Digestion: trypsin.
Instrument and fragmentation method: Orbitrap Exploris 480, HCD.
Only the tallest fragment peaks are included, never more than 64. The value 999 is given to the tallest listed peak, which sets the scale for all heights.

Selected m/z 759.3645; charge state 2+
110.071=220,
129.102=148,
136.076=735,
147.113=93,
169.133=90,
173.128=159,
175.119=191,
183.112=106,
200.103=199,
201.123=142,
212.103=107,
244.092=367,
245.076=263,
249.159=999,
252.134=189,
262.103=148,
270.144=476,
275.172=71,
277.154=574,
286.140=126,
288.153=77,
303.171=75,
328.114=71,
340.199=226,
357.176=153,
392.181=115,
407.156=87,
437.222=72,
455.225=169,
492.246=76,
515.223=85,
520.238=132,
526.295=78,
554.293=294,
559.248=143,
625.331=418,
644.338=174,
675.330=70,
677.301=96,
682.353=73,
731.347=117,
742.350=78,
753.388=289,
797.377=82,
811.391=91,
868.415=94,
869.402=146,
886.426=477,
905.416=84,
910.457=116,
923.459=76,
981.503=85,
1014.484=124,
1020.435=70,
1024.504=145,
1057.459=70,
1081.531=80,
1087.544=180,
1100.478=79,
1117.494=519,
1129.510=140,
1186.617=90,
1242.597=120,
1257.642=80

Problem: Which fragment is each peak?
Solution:
147.113: y1
275.172: y2
677.301: y5
905.416: y7
1020.435: y8
1117.494: y9
559.248: y9²⁺
201.123: b2
288.153: b3
1129.510: b10
129.102: y1-H2O
1100.478: y9-NH3
183.112: b2-H2O
270.144: b3-H2O
173.128: a2

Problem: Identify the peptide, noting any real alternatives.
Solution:
  ISSIPDDLC(+57.02)QNQK [0.99]

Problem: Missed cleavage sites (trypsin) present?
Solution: No.

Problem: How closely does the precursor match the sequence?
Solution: From the calculated m/z, 759.3669, an error of -3.1 ppm follows.

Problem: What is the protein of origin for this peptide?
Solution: Leucine-rich repeat-containing G-protein coupled receptor 4 (Lgr4, A2ARI4), residues 331 to 343.